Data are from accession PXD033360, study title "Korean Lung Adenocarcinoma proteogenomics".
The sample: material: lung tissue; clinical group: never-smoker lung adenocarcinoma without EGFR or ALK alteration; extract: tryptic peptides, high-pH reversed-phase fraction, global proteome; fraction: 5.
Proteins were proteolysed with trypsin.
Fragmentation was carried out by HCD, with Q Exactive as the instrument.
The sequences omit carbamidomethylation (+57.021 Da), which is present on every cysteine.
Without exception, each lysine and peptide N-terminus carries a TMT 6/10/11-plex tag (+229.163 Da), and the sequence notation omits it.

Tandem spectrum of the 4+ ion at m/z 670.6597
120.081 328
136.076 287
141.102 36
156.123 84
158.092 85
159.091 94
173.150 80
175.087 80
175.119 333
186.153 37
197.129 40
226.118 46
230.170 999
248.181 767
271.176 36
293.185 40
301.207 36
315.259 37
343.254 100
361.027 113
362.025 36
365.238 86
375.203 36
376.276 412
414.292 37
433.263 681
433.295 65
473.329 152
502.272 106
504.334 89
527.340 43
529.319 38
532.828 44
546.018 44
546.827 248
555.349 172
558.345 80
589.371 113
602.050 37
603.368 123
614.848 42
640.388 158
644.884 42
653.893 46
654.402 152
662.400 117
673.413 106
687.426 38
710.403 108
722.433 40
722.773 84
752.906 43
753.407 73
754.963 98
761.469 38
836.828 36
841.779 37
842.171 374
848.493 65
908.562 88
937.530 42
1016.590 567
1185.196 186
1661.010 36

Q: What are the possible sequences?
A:
1. YKDINITKPASVFVQLR	0.99

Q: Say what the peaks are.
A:
m/z 120.081: Imm-F
m/z 136.076: Imm-Y
m/z 158.092: y1-17
m/z 175.119: y1
m/z 230.170: tag ion
m/z 271.176: y2-17
m/z 365.238: a1
m/z 375.203: internal FVQ
m/z 433.263: b3^2
m/z 546.827: b5^2
m/z 555.349: b8^3
m/z 603.368: b6^2
m/z 640.388: b11^3
m/z 644.884: b7-18^2
m/z 653.893: b7^2
m/z 662.400: y5
m/z 673.413: b12^3
m/z 687.426: y10^2
m/z 722.433: b13^3
m/z 722.773: b13^3+i
m/z 761.469: y6
m/z 848.493: y7
m/z 1016.590: y9

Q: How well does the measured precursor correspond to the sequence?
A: The m/z should be 670.6596 in theory, so the error is +0.2 ppm.

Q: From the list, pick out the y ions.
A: y1, y5, y6, y7, y9 and y10.

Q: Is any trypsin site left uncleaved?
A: Yes, 1: after K2.